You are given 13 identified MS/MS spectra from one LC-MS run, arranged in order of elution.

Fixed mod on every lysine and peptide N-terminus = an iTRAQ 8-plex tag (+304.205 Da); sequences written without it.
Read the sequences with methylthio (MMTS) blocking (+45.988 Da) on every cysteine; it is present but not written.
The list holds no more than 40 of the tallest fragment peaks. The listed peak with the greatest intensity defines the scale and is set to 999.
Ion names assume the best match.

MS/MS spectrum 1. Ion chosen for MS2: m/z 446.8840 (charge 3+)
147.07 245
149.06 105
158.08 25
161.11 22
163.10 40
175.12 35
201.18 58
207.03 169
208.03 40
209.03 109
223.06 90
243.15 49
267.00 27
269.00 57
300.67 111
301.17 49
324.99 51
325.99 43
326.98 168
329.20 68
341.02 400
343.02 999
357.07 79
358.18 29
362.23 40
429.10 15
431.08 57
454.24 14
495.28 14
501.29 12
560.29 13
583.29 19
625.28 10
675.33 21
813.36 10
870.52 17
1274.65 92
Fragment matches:
| m/z | ion |
|---|---|
| 300.67 | y(5)²⁺ |
| 329.20 | y(3) |
| 243.15 | y(4)²⁺ |
| 362.23 | b(1) |
| 175.12 | y(1) |
| 358.18 | y(6)²⁺ |
| 675.33 | b(4)-CH4SO |
| 583.29 | y(5)-NH3 |
| 813.36 | y(7)-NH3 |
Proposed peptide: GM[Oxidation]DDDRGPR
Posterior probability: 90%
Chemical formula: C45[13C]7H87N18[15N]O20S
Bond coverage: 6 of 8
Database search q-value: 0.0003
Neutral mass: 1337.630 Da

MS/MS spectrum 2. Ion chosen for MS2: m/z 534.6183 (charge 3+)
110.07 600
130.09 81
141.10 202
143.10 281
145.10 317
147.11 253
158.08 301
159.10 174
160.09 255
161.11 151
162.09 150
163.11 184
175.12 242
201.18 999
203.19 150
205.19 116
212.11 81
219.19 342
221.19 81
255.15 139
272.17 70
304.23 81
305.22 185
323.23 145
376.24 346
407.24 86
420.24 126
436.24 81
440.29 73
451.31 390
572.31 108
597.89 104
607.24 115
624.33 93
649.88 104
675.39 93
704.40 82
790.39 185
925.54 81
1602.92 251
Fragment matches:
| m/z | ion |
|---|---|
| 110.07 | imm. H |
| 376.24 | b(1) |
| 175.12 | y(1) |
| 790.39 | y(7) |
| 255.15 | y(2)-NH3 |
| 572.31 | y(5) |
| 675.39 | b(4) |
| 272.17 | y(2) |
Proposed peptide: ALADHSMAQTPR
Posterior probability: 99%
Chemical formula: C60[13C]7H112N21[15N]O21S
Bond coverage: 6 of 11
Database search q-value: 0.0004
Neutral mass: 1600.833 Da

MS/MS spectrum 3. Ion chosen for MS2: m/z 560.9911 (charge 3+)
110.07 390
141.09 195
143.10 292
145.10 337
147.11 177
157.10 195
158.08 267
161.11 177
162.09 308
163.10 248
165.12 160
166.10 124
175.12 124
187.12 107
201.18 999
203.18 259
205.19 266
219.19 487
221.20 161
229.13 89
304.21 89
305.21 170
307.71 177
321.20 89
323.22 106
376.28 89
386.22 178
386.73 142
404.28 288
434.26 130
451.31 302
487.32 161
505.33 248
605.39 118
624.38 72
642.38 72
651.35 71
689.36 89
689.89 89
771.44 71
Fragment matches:
| m/z | ion |
|---|---|
| 110.07 | imm. H |
| 451.31 | y(1) |
| 404.28 | b(1) |
| 505.33 | b(2) |
| 386.22 | b(4)²⁺ |
| 305.21 | whole tag |
| 487.32 | b(2)-H2O |
| 605.39 | y(3)-CH4SO |
| 376.28 | a(1) |
| 624.38 | b(3)-H2O |
| 642.38 | b(3) |
| 771.44 | b(4) |
Proposed peptide: VTHELQAM[Oxidation]K
Posterior probability: 99%
Chemical formula: C59[13C]14H125N19[15N]2O21S
Bond coverage: 5 of 8
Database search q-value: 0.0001
Neutral mass: 1679.951 Da

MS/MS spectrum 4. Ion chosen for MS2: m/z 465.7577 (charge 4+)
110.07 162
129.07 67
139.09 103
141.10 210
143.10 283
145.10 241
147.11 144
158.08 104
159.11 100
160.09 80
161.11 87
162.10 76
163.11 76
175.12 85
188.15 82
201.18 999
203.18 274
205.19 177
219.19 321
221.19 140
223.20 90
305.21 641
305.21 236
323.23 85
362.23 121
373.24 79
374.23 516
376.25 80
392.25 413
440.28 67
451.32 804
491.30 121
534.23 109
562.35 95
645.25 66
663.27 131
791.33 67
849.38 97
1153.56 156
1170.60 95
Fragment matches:
| m/z | ion |
|---|---|
| 451.32 | y(1) |
| 392.25 | b(1) |
| 305.21 | whole tag |
| 1153.56 | b(7) |
| 562.35 | y(2)-NH3 |
Proposed peptide: SVEDRFDQQK
Posterior probability: 90%
Chemical formula: C66[13C]14H130N22[15N]2O26
Bond coverage: 3 of 9
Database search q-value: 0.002
Neutral mass: 1859.002 Da

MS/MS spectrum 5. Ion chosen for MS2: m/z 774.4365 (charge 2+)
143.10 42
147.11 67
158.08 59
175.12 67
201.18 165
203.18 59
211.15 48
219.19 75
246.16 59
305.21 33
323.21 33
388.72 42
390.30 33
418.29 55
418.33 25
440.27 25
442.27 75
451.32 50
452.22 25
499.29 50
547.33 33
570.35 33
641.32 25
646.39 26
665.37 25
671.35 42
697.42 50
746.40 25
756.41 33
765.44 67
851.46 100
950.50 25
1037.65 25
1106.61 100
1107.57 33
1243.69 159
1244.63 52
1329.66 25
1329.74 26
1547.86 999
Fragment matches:
| m/z | ion |
|---|---|
| 1547.86 | precursor |
| 1106.61 | y(10) |
| 851.46 | y(7) |
| 442.27 | b(1) |
| 175.12 | y(1) |
| 765.44 | precursor-H2O²⁺ |
| 499.29 | b(2) |
| 697.42 | b(4) |
| 641.32 | y(5) |
| 950.50 | y(8) |
Proposed peptide: HGVVPLATYMR
Posterior probability: 99%
Chemical formula: C63[13C]7H114N19[15N]O17S
Bond coverage: 6 of 10
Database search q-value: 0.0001
Neutral mass: 1546.858 Da

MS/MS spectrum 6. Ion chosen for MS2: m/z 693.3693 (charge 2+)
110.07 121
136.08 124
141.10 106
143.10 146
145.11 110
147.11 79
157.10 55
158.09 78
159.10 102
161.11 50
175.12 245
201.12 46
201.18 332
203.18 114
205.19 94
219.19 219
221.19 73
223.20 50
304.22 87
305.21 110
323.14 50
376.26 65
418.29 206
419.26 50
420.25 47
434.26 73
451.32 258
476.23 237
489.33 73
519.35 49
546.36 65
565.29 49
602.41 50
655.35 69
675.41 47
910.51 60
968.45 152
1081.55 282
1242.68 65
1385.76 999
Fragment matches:
| m/z | ion |
|---|---|
| 175.12 | y(1) |
| 476.23 | y(3) |
| 418.29 | b(1) |
| 968.45 | y(7) |
| 136.08 | imm. Y |
| 305.21 | whole tag |
| 910.51 | b(5) |
| 519.35 | b(2) |
Proposed peptide: LTIYDWDR
Posterior probability: 95%
Chemical formula: C57[13C]7H96N15[15N]O18
Bond coverage: 4 of 7
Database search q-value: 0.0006
Neutral mass: 1384.724 Da

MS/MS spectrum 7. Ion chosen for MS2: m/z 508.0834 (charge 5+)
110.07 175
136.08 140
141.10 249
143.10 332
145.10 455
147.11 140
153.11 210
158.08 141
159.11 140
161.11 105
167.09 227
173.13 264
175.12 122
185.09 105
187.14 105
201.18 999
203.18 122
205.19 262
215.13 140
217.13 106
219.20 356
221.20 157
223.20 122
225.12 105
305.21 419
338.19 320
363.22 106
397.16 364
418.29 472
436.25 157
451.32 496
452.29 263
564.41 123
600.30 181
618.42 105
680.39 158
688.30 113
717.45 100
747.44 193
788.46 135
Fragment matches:
| m/z | ion |
|---|---|
| 451.32 | y(1) |
| 418.29 | b(1) |
| 305.21 | whole tag |
| 110.07 | imm. H |
| 564.41 | y(2) |
| 618.42 | b(3) |
Proposed peptide: ISIEMNGTLEDQLSHLK
Posterior probability: 90%
Chemical formula: C96[13C]14H186N28[15N]2O35S
Bond coverage: 4 of 16
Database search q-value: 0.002
Neutral mass: 2535.381 Da

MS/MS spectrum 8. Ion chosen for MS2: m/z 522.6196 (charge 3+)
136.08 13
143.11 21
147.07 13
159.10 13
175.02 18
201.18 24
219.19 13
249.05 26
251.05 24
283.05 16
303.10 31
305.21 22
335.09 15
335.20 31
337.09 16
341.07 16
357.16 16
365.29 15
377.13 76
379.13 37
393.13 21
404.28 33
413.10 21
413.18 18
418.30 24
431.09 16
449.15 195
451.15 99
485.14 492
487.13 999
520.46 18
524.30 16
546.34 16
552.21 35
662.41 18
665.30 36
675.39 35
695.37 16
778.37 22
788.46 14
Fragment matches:
| m/z | ion |
|---|---|
| 675.39 | b(3) |
| 418.30 | b(1) |
| 305.21 | whole tag |
| 778.37 | y(6) |
| 546.34 | b(2) |
Proposed peptide: LQELLLCNNR
Posterior probability: 90%
Chemical formula: C59[13C]7H116N19[15N]O19S2
Bond coverage: 4 of 9
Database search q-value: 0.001
Neutral mass: 1564.837 Da

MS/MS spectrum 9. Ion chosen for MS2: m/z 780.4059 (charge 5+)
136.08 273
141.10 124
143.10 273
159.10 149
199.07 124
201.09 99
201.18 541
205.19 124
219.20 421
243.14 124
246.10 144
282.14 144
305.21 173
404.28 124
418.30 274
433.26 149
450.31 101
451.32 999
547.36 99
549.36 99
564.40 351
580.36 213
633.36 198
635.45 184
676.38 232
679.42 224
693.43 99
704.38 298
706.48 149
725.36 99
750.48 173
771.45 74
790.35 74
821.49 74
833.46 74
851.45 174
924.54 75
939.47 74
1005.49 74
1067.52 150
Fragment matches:
| m/z | ion |
|---|---|
| 451.32 | y(1) |
| 564.40 | y(2) |
| 704.38 | b(4) |
| 136.08 | imm. Y |
| 633.36 | b(3) |
| 635.45 | y(3) |
| 851.45 | b(5) |
| 305.21 | whole tag |
| 433.26 | b(1) |
| 706.48 | y(4) |
Proposed peptide: QAEAFLNNQEYVLAHTEMPTTLEGAEAAIK
Posterior probability: 90%
Chemical formula: C158[13C]14H273N43[15N]2O55S
Bond coverage: 8 of 29
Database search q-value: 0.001
Neutral mass: 3896.993 Da

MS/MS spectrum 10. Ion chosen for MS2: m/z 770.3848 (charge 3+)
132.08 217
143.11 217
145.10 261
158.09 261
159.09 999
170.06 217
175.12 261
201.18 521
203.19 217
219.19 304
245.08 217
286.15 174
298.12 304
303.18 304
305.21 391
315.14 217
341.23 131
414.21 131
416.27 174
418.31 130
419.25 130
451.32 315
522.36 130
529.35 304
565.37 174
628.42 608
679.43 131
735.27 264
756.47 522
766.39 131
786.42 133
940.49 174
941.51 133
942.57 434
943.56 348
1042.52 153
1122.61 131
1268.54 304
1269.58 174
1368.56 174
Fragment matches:
| m/z | ion |
|---|---|
| 159.09 | imm. W |
| 628.42 | y(6) |
| 756.47 | y(7) |
| 942.57 | y(8) |
| 305.21 | whole tag |
| 529.35 | y(5) |
| 303.18 | y(3) |
| 1268.54 | b(8) |
| 158.09 | y(1)-NH3 |
| 416.27 | y(4) |
| 286.15 | y(3)-NH3 |
| 341.23 | internal QVI |
| 766.39 | b(4) |
Proposed peptide: MNSEEEDEVWQVIIGAR
Posterior probability: 90%
Chemical formula: C92[13C]7H157N26[15N]O34S
Bond coverage: 8 of 16
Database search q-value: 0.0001
Neutral mass: 2308.133 Da

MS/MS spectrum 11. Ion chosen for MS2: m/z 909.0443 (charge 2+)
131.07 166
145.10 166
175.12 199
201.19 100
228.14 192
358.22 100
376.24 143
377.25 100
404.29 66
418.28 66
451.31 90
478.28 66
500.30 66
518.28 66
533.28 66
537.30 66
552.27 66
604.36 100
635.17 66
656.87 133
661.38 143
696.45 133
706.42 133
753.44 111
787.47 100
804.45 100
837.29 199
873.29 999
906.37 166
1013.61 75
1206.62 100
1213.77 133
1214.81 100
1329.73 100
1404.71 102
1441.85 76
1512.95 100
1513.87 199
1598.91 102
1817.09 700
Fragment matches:
| m/z | ion |
|---|---|
| 1817.09 | precursor |
| 175.12 | y(1) |
| 376.24 | b(1) |
| 696.45 | y(6) |
| 604.36 | b(3) |
| 1441.85 | y(13) |
| 1013.61 | y(9) |
Proposed peptide: ALDTVLFGPPLLTR
Posterior probability: 90%
Chemical formula: C78[13C]7H141N20[15N]O22
Bond coverage: 5 of 13
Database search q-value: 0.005
Neutral mass: 1816.074 Da

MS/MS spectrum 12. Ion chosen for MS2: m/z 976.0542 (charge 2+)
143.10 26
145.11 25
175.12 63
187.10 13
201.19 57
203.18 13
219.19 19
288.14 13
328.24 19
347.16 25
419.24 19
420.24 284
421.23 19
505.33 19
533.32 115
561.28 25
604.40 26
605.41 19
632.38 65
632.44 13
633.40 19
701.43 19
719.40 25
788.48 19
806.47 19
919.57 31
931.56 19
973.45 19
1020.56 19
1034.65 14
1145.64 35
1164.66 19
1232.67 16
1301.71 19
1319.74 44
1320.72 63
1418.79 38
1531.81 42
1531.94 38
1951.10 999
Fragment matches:
| m/z | ion |
|---|---|
| 1951.10 | precursor |
| 420.24 | b(1) |
| 533.32 | b(2) |
| 632.38 | b(3) |
| 175.12 | y(1) |
| 1319.74 | y(13) |
| 1418.79 | y(14) |
| 1145.64 | y(11) |
| 604.40 | a(3) |
| 347.16 | y(3) |
| 505.33 | a(2) |
| 806.47 | b(5) |
| 1164.66 | b(9) |
| 1301.71 | y(13)-H2O |
| 1232.67 | y(12) |
Proposed peptide: DLVSSLTSGLLTIGDR
Posterior probability: 99%
Chemical formula: C77[13C]7H147N22[15N]O29
Bond coverage: 8 of 15
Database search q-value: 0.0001
Neutral mass: 1950.094 Da

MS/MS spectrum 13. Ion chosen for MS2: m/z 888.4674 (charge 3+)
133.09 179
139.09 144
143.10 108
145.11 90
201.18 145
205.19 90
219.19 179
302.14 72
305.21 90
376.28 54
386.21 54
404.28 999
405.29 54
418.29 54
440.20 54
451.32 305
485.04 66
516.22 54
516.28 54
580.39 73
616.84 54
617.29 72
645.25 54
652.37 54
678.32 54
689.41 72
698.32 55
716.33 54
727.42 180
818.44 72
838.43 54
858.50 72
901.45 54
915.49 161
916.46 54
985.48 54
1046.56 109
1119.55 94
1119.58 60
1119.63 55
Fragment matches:
| m/z | ion |
|---|---|
| 404.28 | b(1) |
| 451.32 | y(1) |
| 727.42 | y(3) |
| 915.49 | y(5) |
| 689.41 | b(4) |
| 818.44 | b(5) |
| 1119.58 | b(8) |
| 376.28 | a(1) |
| 386.21 | internal LASN |
Proposed peptide: VPSTETEALASNLMGMFEK
Posterior probability: 90%
Chemical formula: C102[13C]14H191N27[15N]2O37S2
Bond coverage: 7 of 18
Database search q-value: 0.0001
Neutral mass: 2662.380 Da

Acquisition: Material from Homo sapiens was analysed. Sample details: strain: Calu-3; material: cells. Enzymatic digestion was performed using trypsin. The mass spectrometer was TripleTOF 5600.